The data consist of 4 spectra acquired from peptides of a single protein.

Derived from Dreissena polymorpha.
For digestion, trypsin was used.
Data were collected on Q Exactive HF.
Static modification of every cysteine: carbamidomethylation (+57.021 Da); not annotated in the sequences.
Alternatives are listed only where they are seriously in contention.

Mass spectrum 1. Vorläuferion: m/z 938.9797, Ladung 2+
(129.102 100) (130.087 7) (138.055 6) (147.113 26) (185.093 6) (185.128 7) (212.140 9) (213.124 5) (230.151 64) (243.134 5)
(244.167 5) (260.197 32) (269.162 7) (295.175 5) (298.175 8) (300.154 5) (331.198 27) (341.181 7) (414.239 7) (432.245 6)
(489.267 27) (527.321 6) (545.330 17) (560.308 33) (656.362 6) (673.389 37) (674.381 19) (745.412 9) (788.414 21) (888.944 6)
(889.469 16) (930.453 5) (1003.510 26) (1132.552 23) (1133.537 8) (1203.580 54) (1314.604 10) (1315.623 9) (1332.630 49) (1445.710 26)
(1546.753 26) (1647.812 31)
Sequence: TKTTLEAENTDLANDLK (confidence 99%)
Peak assignments: [(129.102, "y1-H2O"), (130.087, "y1-NH3"), (147.113, "y1"), (185.128, "internal LA"), (212.140, "b2-H2O"), (213.124, "b2-NH3"), (230.151, "b2"), (243.134, "internal LE"), (260.197, "y2"), (300.154, "internal DLA"), (331.198, "b3"), (414.239, "b4-H2O"), (432.245, "b4"), (489.267, "y4"), (527.321, "b5-H2O"), (545.330, "b5"), (560.308, "y5"), (656.362, "b6-H2O"), (673.389, "y6"), (674.381, "b6"), (745.412, "b7"), (788.414, "y7"), (889.469, "y8"), (1003.510, "y9"), (1132.552, "y10"), (1203.580, "y11"), (1314.604, "y12-H2O"), (1332.630, "y12"), (1445.710, "y13"), (1546.753, "y14"), (1647.812, "y15")]

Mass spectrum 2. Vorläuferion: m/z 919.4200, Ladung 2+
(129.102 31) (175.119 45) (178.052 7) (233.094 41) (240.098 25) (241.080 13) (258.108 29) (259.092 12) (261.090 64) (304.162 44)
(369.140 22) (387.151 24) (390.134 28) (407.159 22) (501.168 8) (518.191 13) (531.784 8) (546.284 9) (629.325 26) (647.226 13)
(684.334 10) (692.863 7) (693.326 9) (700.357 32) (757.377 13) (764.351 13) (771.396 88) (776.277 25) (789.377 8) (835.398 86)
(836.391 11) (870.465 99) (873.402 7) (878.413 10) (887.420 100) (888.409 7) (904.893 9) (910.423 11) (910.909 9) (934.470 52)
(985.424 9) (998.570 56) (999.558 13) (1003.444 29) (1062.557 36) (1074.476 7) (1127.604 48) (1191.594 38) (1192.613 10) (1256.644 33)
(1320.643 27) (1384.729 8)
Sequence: MEEQEEKVAAM[Oxidation]LEER (confidence 99%)
Peak assignments: [(175.119, "y1"), (233.094, "a2"), (240.098, "internal EQ-H2O"), (241.080, "internal EE-H2O"), (258.108, "internal EQ"), (259.092, "internal EE"), (261.090, "b2"), (304.162, "y2"), (369.140, "internal EEQ-H2O"), (387.151, "internal EEQ"), (390.134, "b3"), (501.168, "b4-NH3"), (518.191, "b4"), (531.784, "y9++"), (546.284, "y4"), (629.325, "y5-CH4SO"), (647.226, "b5"), (693.326, "y5"), (700.357, "y6-CH4SO"), (757.377, "y13-CH4SO++"), (764.351, "y6"), (771.396, "y7-CH4SO"), (776.277, "b6"), (789.377, "y13++"), (835.398, "y7"), (870.465, "y8-CH4SO"), (887.420, "prec-CH4SO++"), (910.423, "prec-H2O++"), (910.909, "prec-NH3++"), (934.470, "y8"), (985.424, "b8-H2O"), (998.570, "y9-CH4SO"), (1003.444, "b8"), (1062.557, "y9"), (1074.476, "b9"), (1127.604, "y10-CH4SO"), (1191.594, "y10"), (1256.644, "y11-CH4SO"), (1320.643, "y11")]

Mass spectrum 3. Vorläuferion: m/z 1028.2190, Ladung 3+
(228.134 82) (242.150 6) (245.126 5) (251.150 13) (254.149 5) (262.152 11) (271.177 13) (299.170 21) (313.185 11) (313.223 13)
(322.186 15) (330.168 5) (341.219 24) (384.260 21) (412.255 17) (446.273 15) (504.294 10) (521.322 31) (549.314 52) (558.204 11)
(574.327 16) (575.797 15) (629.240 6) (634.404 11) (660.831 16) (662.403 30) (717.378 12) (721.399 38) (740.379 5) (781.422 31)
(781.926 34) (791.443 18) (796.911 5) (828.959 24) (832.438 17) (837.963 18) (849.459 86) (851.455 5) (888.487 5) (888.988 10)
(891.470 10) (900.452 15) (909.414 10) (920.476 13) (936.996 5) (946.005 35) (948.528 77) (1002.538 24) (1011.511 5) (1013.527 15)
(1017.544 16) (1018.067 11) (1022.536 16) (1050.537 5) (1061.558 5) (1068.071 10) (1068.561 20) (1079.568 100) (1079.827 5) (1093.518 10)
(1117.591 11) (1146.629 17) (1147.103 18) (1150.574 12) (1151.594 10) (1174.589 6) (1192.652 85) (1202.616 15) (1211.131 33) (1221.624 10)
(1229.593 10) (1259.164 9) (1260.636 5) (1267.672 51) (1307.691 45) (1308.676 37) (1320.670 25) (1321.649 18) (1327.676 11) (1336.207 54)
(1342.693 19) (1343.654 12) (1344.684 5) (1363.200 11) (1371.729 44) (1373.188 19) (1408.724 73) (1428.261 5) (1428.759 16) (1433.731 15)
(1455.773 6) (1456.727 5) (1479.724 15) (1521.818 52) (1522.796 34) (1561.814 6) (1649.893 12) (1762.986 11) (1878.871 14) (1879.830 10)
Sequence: AGVLAHLEEERDLKLTDIMVQFQALSR (confidence 99%)
Peak assignments: [(228.134, "b3"), (245.126, "y2-NH3"), (251.150, "internal HL"), (262.152, "y2"), (313.185, "internal QAL"), (313.223, "a4"), (322.186, "internal LAH"), (330.168, "internal LTD"), (341.219, "b4"), (384.260, "a5"), (412.255, "b5"), (446.273, "y4"), (521.322, "a6"), (549.314, "b6"), (574.327, "y5"), (634.404, "a7"), (660.831, "b12++"), (662.403, "b7"), (717.378, "b13++"), (721.399, "y6"), (781.422, "b14++"), (781.926, "b14++ M+1"), (791.443, "b8"), (828.959, "b15-H2O++"), (832.438, "y7-NH3"), (837.963, "b15++"), (849.459, "y7"), (888.487, "b16++"), (888.988, "b16++ M+1"), (920.476, "b9"), (936.996, "b17-H2O++"), (946.005, "b17++"), (948.528, "y8"), (1002.538, "b18++"), (1022.536, "prec-NH3+++"), (1061.558, "y9-H2O"), (1068.071, "b19++"), (1079.568, "y9"), (1117.591, "b20++"), (1192.652, "y10"), (1202.616, "y20-NH3++"), (1211.131, "y20++"), (1259.164, "y21-NH3++"), (1267.672, "y21++"), (1307.691, "y11"), (1320.670, "b12"), (1327.676, "y22-NH3++"), (1336.207, "y22++"), (1363.200, "y23-NH3++"), (1371.729, "y23++"), (1408.724, "y12"), (1428.261, "y24++"), (1428.759, "y24++ M+1"), (1433.731, "b13"), (1521.818, "y13"), (1561.814, "b14"), (1649.893, "y14"), (1762.986, "y15")]

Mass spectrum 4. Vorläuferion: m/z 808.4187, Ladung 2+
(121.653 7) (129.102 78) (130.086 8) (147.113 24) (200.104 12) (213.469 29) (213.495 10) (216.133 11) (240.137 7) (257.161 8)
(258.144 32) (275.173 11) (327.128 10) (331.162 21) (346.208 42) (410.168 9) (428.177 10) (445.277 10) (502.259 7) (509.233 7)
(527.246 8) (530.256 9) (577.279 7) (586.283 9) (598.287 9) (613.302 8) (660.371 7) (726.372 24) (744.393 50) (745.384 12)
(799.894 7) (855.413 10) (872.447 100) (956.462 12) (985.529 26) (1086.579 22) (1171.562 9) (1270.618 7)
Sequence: KSDQATLPDNTVAQK (confidence 99%)
Peak assignments: [(129.102, "y1-H2O"), (130.086, "y1-NH3"), (147.113, "y1"), (200.104, "internal QA"), (216.133, "b2"), (257.161, "y2-H2O"), (258.144, "y2-NH3"), (275.173, "y2"), (327.128, "internal PDN"), (331.162, "b3"), (346.208, "y3"), (428.177, "internal PDNT"), (445.277, "y4"), (502.259, "a5"), (527.246, "b10-NH3++"), (530.256, "b5"), (577.279, "b11-H2O++"), (586.283, "b11++"), (598.287, "internal PDNTVA"), (613.302, "b6-H2O"), (660.371, "y6"), (726.372, "b7-H2O"), (744.393, "b7"), (799.894, "prec-NH3++"), (855.413, "y8-NH3"), (872.447, "y8"), (956.462, "b9"), (985.529, "y9"), (1086.579, "y10"), (1171.562, "b11"), (1270.618, "b12")]

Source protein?
Myosin motor domain-containing protein (DPMN_026642, A0A9D4RDQ0).